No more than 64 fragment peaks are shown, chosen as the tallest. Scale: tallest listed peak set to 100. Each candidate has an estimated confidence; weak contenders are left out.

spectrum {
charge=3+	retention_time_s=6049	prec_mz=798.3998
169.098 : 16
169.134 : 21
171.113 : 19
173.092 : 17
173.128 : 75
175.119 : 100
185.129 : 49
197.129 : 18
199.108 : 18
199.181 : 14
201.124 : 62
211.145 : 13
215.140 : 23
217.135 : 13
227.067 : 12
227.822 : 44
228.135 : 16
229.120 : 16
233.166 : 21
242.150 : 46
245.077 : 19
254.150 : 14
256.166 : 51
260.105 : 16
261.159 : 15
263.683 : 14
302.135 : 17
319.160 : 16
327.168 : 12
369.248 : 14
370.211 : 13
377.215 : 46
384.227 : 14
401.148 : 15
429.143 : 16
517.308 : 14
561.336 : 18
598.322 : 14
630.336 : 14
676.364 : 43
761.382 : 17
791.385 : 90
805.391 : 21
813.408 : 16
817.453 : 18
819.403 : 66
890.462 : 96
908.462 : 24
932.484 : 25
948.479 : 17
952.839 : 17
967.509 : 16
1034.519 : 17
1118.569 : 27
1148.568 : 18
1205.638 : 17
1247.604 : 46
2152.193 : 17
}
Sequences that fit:
1) LQQVESQYGIEDLVDDALTTR 99%
Elemental formula: C102H165N27O39; Theoretical neutral mass: 2392.1758 Da; Precursor error: +0.7 ppm; Explained intensity: 35%; Bonds covered: 12 of 20; Protein match: CobQ/CobB/MinD/ParA nucleotide binding domain protein (MXAN_3348, Q1D727); Species: Myxococcus xanthus; Neutral mass: 2392.178 Da
Explained peaks: y1 at 175.119, y8 at 890.462, y7 at 791.385, y3 at 377.215, y11 at 1247.604, b2 at 242.150, y6 at 676.364, y10 at 1118.569, y5 at 561.336, b7 at 813.408, b5 at 598.322, b3 at 370.211

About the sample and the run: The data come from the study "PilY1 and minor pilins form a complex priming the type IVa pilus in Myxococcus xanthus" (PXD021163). The material is from Myxococcus xanthus DK 1622. Sample conditions: strain: DK1622 derivative. Protease used: trypsin. Mass spectrometer: Q Exactive.